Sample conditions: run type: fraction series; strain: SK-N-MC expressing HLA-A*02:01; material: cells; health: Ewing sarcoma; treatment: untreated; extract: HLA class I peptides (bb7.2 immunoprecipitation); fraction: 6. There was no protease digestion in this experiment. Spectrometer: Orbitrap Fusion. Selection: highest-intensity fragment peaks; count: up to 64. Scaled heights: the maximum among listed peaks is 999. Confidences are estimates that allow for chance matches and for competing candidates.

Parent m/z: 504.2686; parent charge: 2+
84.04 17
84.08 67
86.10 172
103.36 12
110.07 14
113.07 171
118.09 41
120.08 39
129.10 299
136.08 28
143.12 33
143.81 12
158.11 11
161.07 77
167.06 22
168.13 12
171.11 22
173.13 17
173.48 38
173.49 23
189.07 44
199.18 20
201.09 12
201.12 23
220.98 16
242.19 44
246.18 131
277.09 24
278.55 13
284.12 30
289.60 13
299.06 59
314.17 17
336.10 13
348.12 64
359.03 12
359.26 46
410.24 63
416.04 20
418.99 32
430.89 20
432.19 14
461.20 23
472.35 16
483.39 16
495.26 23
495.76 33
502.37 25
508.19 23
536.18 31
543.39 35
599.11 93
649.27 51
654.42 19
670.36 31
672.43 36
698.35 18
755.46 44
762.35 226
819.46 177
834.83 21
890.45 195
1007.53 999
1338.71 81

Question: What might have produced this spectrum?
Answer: GMM[Oxidation]EALLKV
Match confidence: very strong, 99%

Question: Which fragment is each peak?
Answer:
84.04	immonium E-H2O
84.08	immonium K-NH3
86.10	immonium L/I
118.09	y1
161.07	a2
189.07	b2
246.18	y2
314.17	internal EAL
336.10	b3
348.12	internal M[Oxidation]EA
359.26	y3
410.24	y7++
461.20	internal M[Oxidation]EAL
472.35	y4
495.26	precursor-H2O++
508.19	a5
536.18	b5
543.39	y5
649.27	b6
654.42	y6-H2O
672.43	y6
755.46	y7-CH4SO
762.35	b7
819.46	y7
890.45	b8
1007.53	precursor